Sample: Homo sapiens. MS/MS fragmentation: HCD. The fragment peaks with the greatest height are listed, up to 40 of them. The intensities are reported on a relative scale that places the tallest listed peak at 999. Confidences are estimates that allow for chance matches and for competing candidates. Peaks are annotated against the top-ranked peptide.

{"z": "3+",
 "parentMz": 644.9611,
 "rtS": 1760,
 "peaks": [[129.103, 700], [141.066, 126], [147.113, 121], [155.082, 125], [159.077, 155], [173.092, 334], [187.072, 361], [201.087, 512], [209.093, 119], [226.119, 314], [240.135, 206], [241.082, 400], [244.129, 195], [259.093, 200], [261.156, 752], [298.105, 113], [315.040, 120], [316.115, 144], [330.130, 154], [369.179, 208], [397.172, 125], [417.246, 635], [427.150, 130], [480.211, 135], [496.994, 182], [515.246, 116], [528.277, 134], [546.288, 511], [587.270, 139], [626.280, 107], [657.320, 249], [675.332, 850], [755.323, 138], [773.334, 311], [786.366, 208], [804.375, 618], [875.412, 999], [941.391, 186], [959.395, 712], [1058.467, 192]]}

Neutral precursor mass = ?
1931.861 Da, calculated as (m/z − 1.00728) × 3.

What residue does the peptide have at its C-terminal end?
Lysine [K].

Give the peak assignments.
mz,ion
147.113,y1 +K
261.156,y2 +N
417.246,y4 +GV
546.288,y5 +E
675.332,y6 +E
804.375,y7 +E
875.412,y8 +A
187.072,b2 +GE
316.115,b3 +E
515.246,b5 +KA
773.334,b7 +EE
959.395,b9 +EG
1058.467,b10 +V
129.103,y1-H2O
244.129,y2-NH3
528.277,y5-H2O
657.320,y6-H2O
786.366,y7-H2O
298.105,b3-H2O
626.280,b6-H2O
755.323,b7-H2O
941.391,b9-H2O
159.077,a2
173.092,int. AE-CO
201.087,int. AE
241.082,int. EE-H2O
259.093,int. EE
330.130,int. AEE

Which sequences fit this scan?
1. GEEKAEEEGVAEEEGVNK	99%

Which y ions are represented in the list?
y1, y2, y4, y5, y6, y7 and y8.

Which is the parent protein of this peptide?
Protein phosphatase 1 regulatory subunit 15A (PPP1R15A, O75807), residues 159 to 176.

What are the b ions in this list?
b2, b3, b5, b7, b9 and b10.